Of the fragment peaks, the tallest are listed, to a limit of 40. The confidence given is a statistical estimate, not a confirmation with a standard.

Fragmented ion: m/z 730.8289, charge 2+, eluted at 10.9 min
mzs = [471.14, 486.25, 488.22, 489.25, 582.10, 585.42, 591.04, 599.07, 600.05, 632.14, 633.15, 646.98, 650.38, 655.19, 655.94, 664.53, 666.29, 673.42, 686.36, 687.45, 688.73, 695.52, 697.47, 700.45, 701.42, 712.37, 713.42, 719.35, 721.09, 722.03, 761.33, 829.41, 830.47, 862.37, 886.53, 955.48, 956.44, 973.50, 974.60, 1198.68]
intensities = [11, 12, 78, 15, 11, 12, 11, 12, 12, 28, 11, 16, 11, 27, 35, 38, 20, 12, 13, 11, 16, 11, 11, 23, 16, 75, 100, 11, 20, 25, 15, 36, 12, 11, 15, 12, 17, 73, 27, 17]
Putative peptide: IKNENTEGSPQED
Match confidence: 0.99
Mods: none
Chemical formula: C58H93N17O27
Precursor error: +0.4 ppm
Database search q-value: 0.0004
Observed mass: 1459.643 Da
Termini: one end was not made by the enzyme
Annotated peaks: y(4)+ = 488.22, y(4)+ 13C = 489.25, y(6)+ = 632.14, y(6)+ 13C = 633.15, b(12)++ = 664.53, b(6)+ = 700.45, precursor-H2O++ = 722.03, y(7)+ = 761.33, b(7)+ = 829.41, b(7)+ 13C = 830.47, y(8)+ = 862.37, b(8)+ = 886.53, b(9)-H2O+ = 955.48, b(9)-NH3+ = 956.44, b(9)+ = 973.50, b(9)+ 13C = 974.60, b(11)+ = 1198.68

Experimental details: Sample source (organism): Homo sapiens. Recorded for this sample: strain: HEK293T; material: cells; treatment: bait: MALAT1-targeting guide RNA; method: CARPID proximity labelling, LC-MS/MS. Cleavage enzyme: trypsin. Expect fragment mass errors of up to 0.5 m/z.